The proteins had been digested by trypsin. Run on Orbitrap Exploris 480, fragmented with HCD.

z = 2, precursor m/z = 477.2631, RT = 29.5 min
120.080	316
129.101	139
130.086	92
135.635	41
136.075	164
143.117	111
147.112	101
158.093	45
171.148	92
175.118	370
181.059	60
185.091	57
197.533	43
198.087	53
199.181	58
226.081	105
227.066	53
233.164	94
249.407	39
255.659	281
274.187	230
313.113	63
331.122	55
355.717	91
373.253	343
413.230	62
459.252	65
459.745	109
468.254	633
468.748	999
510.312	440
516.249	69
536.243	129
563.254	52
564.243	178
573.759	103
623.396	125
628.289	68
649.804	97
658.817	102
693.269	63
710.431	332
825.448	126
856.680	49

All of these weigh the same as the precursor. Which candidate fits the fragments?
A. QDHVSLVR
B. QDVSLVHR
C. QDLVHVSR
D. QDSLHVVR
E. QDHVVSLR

Candidate D.

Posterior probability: 99%
Identified fragments: {"158.093": "y1-NH3+", "175.118": "y1+", "226.081": "b2-H2O+", "227.066": "b2-NH3+", "255.659": "y4++", "274.187": "y2+", "313.113": "b3-H2O+", "331.122": "b3+", "355.717": "y6++", "373.253": "y3+", "413.230": "y7++", "468.254": "precursor-H2O++", "468.748": "precursor-NH3++", "510.312": "y4+", "563.254": "b5-H2O+", "564.243": "b5-NH3+", "623.396": "y5+", "710.431": "y6+", "825.448": "y7+"}